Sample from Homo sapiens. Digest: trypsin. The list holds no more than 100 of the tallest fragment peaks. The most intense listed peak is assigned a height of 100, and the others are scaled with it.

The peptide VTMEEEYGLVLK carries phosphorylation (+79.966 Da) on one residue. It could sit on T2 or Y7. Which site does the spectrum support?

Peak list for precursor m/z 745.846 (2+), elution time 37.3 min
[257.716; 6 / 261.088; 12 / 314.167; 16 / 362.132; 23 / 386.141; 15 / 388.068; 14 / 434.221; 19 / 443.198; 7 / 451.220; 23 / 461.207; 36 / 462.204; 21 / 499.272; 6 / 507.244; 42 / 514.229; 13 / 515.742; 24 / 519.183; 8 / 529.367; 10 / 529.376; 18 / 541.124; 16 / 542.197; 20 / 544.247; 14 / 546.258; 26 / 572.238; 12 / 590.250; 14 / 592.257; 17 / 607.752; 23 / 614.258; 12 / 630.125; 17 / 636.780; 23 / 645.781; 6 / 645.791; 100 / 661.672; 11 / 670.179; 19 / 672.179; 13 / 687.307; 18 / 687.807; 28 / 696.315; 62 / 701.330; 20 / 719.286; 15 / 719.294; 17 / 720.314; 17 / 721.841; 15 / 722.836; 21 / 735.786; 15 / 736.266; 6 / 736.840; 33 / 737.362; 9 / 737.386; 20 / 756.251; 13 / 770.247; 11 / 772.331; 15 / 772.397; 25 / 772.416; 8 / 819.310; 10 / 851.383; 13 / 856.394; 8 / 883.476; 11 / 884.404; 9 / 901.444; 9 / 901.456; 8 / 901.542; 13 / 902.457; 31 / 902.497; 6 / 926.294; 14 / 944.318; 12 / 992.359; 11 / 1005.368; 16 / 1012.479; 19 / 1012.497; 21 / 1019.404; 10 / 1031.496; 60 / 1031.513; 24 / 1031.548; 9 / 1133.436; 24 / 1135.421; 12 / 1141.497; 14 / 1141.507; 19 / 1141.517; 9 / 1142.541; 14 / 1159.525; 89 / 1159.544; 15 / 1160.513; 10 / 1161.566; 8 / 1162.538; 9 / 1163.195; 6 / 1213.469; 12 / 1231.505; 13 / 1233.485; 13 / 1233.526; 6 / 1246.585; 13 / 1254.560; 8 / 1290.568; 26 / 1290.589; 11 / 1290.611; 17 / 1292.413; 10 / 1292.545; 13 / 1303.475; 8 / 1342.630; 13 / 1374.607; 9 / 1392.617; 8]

Y7, not T2, is consistent with b4 at 461.207, y10++ at 645.791 and y9 at 1159.525. It sits on Y7: VTMEEEY[+79.9663]GLVLK.

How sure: firm
Peak assignments:
m/z 443.198: b4-H2O
m/z 451.220: y7++
m/z 461.207: b4
m/z 515.742: y8++
m/z 529.367: y5
m/z 572.238: b5-H2O
m/z 590.250: b5
m/z 636.780: y10-H2O++
m/z 645.791: y10++
m/z 687.307: y11-H2O++
m/z 687.807: y11-NH3++
m/z 696.315: y11++
m/z 719.294: b6
m/z 736.840: prec-H2O++
m/z 772.397: y6
m/z 884.404: y7-NH3
m/z 901.444: y7
m/z 944.318: b7-H2O
m/z 1012.479: y8-H2O
m/z 1141.517: y9-H2O
m/z 1159.525: y9
m/z 1213.469: b10-H2O
m/z 1231.505: b10
m/z 1290.568: y10
m/z 1374.607: y11-NH3